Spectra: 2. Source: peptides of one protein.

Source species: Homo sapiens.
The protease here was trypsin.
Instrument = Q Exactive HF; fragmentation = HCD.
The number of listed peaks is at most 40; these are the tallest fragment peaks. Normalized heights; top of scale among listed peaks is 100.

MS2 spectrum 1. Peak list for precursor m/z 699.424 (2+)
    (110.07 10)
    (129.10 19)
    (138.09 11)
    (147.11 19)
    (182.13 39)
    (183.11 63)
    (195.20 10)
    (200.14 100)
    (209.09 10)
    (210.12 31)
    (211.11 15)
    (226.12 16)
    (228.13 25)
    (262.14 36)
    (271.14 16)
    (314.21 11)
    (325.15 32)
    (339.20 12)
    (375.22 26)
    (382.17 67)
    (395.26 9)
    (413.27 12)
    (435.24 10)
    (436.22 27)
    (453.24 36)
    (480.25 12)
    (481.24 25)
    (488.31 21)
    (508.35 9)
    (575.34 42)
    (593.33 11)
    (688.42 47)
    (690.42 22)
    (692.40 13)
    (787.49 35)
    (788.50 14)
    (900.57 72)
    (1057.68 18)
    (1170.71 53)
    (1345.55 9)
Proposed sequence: QVNGVLVLSLLDK
How sure: 0.99
Identified fragments: 129.10 y1-H2O, 147.11 y1, 200.14 a2, 210.12 b2-H2O, 211.11 b2-NH3, 228.13 b2, 262.14 y2, 271.14 internal VNG, 314.21 internal LSL, 325.15 b3-NH3, 375.22 y3, 382.17 b4-NH3, 413.27 internal LVLS, 480.25 b5-H2O, 481.24 b5-NH3, 488.31 y4, 575.34 y5, 688.42 y6, 690.42 p-H2O^2, 692.40 b7-H2O, 787.49 y7, 900.57 y8, 1170.71 y11

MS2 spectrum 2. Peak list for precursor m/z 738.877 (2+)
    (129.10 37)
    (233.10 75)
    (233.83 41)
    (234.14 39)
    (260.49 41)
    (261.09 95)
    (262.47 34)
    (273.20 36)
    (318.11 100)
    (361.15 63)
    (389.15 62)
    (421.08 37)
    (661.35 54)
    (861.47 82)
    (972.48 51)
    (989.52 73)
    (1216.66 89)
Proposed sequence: MEGAVQSIQGELSK
How sure: 0.90
Identified fragments: 129.10 y1-H2O, 233.10 a2, 234.14 y2, 261.09 b2, 318.11 b3, 361.15 a4, 389.15 b4, 661.35 y6, 861.47 y8, 989.52 y9, 1216.66 y12

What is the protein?
Caveolae-associated protein 1 (CAVIN1, Q6NZI2).

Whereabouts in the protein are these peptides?
QVNGVLVLSLLDK (48-60), MEGAVQSIQGELSK (82-95).

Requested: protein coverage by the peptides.
Covered: 27 of 390 residues = 7%.